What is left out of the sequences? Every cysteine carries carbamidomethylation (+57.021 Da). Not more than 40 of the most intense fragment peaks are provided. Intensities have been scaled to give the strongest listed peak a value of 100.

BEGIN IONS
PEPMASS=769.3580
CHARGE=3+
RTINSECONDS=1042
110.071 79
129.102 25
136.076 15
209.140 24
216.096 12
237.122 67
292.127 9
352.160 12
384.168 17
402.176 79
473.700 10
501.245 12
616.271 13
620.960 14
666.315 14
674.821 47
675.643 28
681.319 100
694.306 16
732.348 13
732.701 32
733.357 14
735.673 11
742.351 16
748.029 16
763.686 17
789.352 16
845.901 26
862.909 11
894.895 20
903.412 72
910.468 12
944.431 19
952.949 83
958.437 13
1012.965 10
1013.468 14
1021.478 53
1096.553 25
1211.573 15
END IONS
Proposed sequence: TYHVDINDHDWTRKSQQY
How sure: 99%
Precursor error: +0.4 ppm | Intensity explained: 80% | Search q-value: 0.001 | Protein match: Semenogelin-2 (SEMG2, Q02383) | Residues: 68-85 | Neutral mass: 2305.052 Da | Peptide ends: one end was not made by the enzyme | Residues whose order the peaks leave open: N7-D8, T12-Y18
Peak assignments: 110.07 = imm(H); 136.08 = imm(Y); 216.10 = internal-SQ; 237.12 = a2; 292.13 = y2-H2O; 352.16 = internal-HVD; 384.17 = b3-H2O; 402.18 = b3; 501.25 = b4; 616.27 = b5; 666.32 = y10-NH3++; 674.82 = y10++; 681.32 = y16+++; 735.67 = y17+++; 763.69 = parent-NH3+++; 789.35 = y12++; 845.90 = y13++; 894.90 = y14-NH3++; 903.41 = y14++; 910.47 = y7; 944.43 = y15-NH3++; 952.95 = y15++; 958.44 = b8; 1012.97 = y16-NH3++; 1013.47 = y16-NH3++ M+1; 1021.48 = y16++; 1096.55 = y8; 1211.57 = y9

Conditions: The sample originates from Homo sapiens. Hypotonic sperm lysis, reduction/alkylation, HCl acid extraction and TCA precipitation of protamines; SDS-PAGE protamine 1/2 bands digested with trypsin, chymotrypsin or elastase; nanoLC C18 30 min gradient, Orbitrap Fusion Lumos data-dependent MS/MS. Experimental condition: material: sperm; extract: acid-extracted protamines, gel bands of protamine 1 and 2. Digestion of the proteins employed chymotrypsin. Spectra were acquired on Orbitrap Fusion Lumos.